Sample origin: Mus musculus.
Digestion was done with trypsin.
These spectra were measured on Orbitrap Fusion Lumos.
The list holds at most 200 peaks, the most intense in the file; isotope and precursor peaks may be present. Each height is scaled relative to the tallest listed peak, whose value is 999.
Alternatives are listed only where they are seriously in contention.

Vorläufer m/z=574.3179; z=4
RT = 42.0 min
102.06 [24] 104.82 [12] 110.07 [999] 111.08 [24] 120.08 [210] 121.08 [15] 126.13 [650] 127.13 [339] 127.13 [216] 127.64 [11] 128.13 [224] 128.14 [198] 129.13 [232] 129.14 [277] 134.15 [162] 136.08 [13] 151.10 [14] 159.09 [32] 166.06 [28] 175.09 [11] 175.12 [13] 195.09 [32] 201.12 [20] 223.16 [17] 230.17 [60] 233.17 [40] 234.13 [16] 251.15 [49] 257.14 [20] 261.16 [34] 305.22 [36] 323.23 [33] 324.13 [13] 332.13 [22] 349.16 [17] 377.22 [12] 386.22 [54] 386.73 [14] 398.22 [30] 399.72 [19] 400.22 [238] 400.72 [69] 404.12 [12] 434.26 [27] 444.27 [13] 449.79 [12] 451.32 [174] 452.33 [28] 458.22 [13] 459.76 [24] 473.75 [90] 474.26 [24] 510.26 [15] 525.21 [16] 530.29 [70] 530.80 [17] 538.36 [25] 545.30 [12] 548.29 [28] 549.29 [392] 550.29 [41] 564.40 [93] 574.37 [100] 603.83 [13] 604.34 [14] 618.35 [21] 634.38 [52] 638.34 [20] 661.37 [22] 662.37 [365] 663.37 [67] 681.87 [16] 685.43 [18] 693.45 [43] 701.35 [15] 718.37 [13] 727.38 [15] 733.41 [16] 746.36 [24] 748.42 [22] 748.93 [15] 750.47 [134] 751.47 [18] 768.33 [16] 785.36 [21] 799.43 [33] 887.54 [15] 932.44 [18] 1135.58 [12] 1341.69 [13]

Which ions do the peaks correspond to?
451.32 y1+ +K[+304.2071]
564.40 y2+ +I
693.45 y3+ +E
750.47 y4+ +G
887.54 y5+ +H
444.27 y5++
618.35 y8++ +FSN
748.42 y10++ +FL
434.26 b1+ +[+304.2071]-E
549.29 b2+ +D
662.37 b3+ +L
799.43 b4+ +H
400.22 b4++
473.75 b5++ +F
530.29 b6++ +L
603.83 b7++ +F
638.34 b8-H2O++
634.38 a3+
195.09 int(HG)
223.16 int(LH-CO)
233.17 int(FL-CO)
251.15 int(LH)
261.16 int(FL)
324.13 int(HGE)
349.16 int(FSN)
398.22 int(LHF)
102.06 imm. E
110.07 imm. H
120.08 imm. F
305.22 cleaved tag
126.13 tag reporter
127.13 tag reporter
127.13 tag reporter
128.13 tag reporter
128.14 tag reporter
129.13 tag reporter
129.14 tag reporter
134.15 tag reporter
111.08 imm. H isotope
121.08 imm. F isotope
400.72 b4++ isotope
452.33 y1+ isotope
474.26 b5++ isotope
530.80 b6++ isotope
550.29 b2+ isotope
604.34 b7++ isotope
663.37 b3+ isotope

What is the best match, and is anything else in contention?
1) [+304.2071]-EDLHFLFSNHGEIK[+304.2071]	firm, 99%

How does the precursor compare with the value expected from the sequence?
The m/z should be 574.3161 in theory, so the error is +3.2 ppm.

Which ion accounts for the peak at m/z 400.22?
Assignment for m/z 400.22: b4++, i.e. the first 4 residues (EDLH), charge 2+.